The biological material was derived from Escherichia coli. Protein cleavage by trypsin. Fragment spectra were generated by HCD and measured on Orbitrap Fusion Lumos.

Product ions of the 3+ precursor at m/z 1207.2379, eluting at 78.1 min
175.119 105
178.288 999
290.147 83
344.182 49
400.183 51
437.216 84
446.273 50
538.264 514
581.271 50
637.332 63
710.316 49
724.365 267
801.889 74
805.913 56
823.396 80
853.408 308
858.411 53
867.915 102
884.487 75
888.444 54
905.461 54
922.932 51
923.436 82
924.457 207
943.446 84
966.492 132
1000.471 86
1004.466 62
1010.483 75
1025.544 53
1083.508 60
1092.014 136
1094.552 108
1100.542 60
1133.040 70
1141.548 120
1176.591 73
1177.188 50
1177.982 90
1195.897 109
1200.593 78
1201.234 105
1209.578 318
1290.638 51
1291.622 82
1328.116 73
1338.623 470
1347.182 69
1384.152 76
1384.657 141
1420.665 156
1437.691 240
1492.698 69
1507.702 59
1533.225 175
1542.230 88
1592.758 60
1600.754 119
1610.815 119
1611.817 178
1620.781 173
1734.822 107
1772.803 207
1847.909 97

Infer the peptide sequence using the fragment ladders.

The precursor at m/z 1207.2379, charge 3+, has a neutral mass of 3618.692 Da.

From a start of water plus a proton (19.018), the y ions read from the C-terminal end:
y1 175.119: +156.101 = R
y2 290.147: +115.028 = D
y3 437.216: +147.069 = F
y4 538.264: +101.048 = T
y5 637.332: +99.068 = V
y6 724.365: +87.033 = S
y7 853.408: +129.043 = E
y8 966.492: +113.084 = L/I
y9 1094.552: +128.060 = Q
y10 1209.578: +115.026 = D
y11 1338.623: +129.045 = E
y12 1437.691: +99.068 = V
y13 1600.754: +163.063 = Y
y15 1772.803: +172.049 = perhaps D + G (order unknown)
MH+ exceeds the last y ion by 1846.90, corresponding to an unassigned stretch

b-ion ladder, read starting at the N-terminus, from a single proton (1.007):
b? 344.182: +343.175 = an unassigned stretch
b? 884.487: +540.305 = an unassigned stretch
b? 1176.591: +292.104 = perhaps E + Y (order unknown)
b? 1291.622: +115.031 = D
b? 1420.665: +129.043 = E
b? 1507.702: +87.037 = S
b? 1620.781: +113.079 = L/I
b? 1734.822: +114.041 = N
b? 1847.909: +113.087 = L/I

Combined: (343.175 Da)(540.305 Da)(292.104 Da)DESLNL(172.049 Da)YVEDQLESVTFDR. These steps give only the mass of each gap. Mass does not tell L from I, so L stands for either.

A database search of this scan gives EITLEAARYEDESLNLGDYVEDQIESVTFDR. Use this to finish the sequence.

EIT accounts for the 343.175 gap (calc. 343.174).
LEAAR accounts for the 540.305 gap (calc. 540.302).
YE accounts for the 292.104 gap (calc. 292.106).
GD accounts for the 172.049 gap (calc. 172.048).
The peptide's calculated mass is 3618.685 Da.

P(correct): 98%
Fragment assignments: y1 = 175.119; y2 = 290.147; b3 = 344.182; internal NLGD = 400.183; y3 = 437.216; y4 = 538.264; y5 = 637.332; y6 = 724.365; b14-H2O++ = 801.889; y7 = 853.408; b15++ = 867.915; b8 = 884.487; b16++ = 924.457; y16++ = 943.446; y8 = 966.492; y17++ = 1000.471; b18++ = 1010.483; b19-NH3++ = 1083.508; b19++ = 1092.014; y9 = 1094.552; b20-NH3++ = 1133.040; b20++ = 1141.548; b10 = 1176.591; precursor-H2O+++ = 1201.234; y10 = 1209.578; b11 = 1291.622; y11 = 1338.623; b24++ = 1384.152; b24++ 13C = 1384.657; b12 = 1420.665; y12 = 1437.691; b13 = 1507.702; b27-NH3++ = 1533.225; y13 = 1600.754; b14 = 1620.781; b15 = 1734.822; y15 = 1772.803; b16 = 1847.909